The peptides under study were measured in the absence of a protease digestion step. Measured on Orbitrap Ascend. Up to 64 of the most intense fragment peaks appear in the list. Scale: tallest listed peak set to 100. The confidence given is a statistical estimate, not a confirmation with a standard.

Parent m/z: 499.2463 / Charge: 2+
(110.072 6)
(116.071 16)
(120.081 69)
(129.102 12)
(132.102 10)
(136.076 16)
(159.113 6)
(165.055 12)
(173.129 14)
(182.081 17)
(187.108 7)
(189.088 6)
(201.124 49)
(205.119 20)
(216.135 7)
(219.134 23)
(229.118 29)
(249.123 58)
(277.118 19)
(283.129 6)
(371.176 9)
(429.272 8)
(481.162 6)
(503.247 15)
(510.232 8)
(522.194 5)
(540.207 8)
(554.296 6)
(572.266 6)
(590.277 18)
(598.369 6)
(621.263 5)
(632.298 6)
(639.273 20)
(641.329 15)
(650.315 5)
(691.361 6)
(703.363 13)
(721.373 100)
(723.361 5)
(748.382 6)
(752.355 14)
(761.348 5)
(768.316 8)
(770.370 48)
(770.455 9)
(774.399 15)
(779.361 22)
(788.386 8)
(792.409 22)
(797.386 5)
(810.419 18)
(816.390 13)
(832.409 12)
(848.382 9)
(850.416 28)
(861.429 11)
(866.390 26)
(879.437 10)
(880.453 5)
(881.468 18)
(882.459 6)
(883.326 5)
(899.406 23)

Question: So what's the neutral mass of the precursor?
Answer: Evaluating 2 × (m/z − 1.00728) gives 996.478 Da.

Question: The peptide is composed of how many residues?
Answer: 9 residues in total.

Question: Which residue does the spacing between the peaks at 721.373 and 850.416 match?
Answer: The gap comes to 129.043. The residue that fits is glutamate (E), residue mass 129.043.

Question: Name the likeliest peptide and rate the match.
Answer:
1. FESKASESI (prob. 0.99)

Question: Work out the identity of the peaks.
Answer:
120.081,immonium F
132.102,y1
201.124,y2-H2O
216.135,int SK
219.134,y2
249.123,a2
277.118,b2
632.298,b6-H2O
650.315,b6
703.363,y7-H2O
721.373,y7
761.348,b7-H2O
779.361,b7
832.409,y8-H2O
848.382,b8-H2O
850.416,y8
866.390,b8
Apparently also in the isolation window: VEESGEHVI (2+, m/z 499.74): b2 229.118, y5 554.296, y6 641.329, b7 768.316, y7 770.370, y8 899.406